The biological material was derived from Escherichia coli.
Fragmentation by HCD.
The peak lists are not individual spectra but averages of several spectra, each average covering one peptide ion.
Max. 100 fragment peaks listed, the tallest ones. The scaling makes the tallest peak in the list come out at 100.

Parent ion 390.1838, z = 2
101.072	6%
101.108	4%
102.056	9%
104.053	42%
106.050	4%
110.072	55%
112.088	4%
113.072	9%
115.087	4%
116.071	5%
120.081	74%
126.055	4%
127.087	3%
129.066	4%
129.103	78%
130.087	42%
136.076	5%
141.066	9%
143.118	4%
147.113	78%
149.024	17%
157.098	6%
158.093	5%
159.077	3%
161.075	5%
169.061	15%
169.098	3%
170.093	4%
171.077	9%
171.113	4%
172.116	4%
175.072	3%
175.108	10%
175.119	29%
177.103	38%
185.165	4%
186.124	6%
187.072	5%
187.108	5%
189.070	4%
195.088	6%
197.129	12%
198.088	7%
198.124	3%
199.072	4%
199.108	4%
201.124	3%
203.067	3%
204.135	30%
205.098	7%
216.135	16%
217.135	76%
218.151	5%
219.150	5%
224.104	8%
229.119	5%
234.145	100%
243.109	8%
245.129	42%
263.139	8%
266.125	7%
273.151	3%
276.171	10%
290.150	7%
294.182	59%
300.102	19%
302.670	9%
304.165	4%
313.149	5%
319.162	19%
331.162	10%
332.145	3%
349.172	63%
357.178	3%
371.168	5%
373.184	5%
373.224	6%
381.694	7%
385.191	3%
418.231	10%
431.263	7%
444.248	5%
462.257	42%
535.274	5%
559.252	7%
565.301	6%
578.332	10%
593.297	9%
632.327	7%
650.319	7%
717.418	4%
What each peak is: 147.113 y(1) +K | 234.145 y(2) +S | 349.172 y(3) +D | 462.257 y(4) +L | 593.297 y(5) +M | 650.319 y(6) +G | 187.072 b(2) +EG | 129.103 y(1)-H2O | 130.087 y(1)-NH3 | 216.135 y(2)-H2O | 331.162 y(3)-H2O | 332.145 y(3)-NH3 | 444.248 y(4)-H2O | 169.061 b(2)-H2O | 300.102 b(3)-H2O | 102.056 a(1) | 159.077 a(2) | 101.108 K immonium | 104.053 M immonium
Likeliest peptide: EGMLDSK
Probability: 99%
Theoretical neutral mass: 778.3531 Da | Cleavages seen: 6 of 6 | Residues whose order the peaks leave open: none